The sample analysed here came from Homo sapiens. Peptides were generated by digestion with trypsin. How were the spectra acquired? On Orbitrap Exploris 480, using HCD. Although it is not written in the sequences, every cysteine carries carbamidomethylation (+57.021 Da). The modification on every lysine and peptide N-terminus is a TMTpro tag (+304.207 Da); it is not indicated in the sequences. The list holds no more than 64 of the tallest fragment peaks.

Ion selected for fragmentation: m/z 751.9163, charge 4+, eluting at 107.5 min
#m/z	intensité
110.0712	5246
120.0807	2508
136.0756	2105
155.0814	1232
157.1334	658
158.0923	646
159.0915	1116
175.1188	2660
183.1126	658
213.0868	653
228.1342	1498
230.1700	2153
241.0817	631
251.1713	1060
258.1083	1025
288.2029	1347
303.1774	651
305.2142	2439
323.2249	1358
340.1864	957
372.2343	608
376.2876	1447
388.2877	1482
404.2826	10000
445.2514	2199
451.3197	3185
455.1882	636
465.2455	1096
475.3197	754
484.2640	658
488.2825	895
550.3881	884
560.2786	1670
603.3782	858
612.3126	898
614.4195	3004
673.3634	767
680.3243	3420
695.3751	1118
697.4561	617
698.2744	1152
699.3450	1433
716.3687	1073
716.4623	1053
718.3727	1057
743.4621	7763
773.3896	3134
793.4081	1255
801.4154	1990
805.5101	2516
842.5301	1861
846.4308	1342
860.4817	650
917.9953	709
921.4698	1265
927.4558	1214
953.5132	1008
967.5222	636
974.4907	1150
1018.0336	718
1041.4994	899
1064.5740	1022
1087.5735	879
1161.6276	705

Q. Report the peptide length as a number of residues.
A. Number of residues: 21.

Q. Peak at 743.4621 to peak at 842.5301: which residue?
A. Gap 99.0680: valine (V), residue mass 99.0684.

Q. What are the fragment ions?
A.
* 158.0923 = y1-NH3
* 175.1188 = y1
* 288.2029 = y2
* 305.2142 = whole tag
* 340.1864 = int PLE
* 376.2876 = a1
* 404.2826 = b1
* 488.2825 = y4
* 614.4195 = b3
* 718.3727 = y6
* 743.4621 = b4
* 842.5301 = b5
* 846.4308 = y7
* 860.4817 = y12++
* 917.9953 = y13++
* 953.5132 = y14++
* 974.4907 = y8
* 1018.0336 = y15++
* 1087.5735 = y9

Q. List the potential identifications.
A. VPLEVQEADEAKLQQTEAELR
Confidence: very high
Probably mixed in: EMDLQVQNAMDQLEQR (3+), giving y2 303.1774, y5 673.3634, b3 680.3243, b4 793.4081, b5 921.4698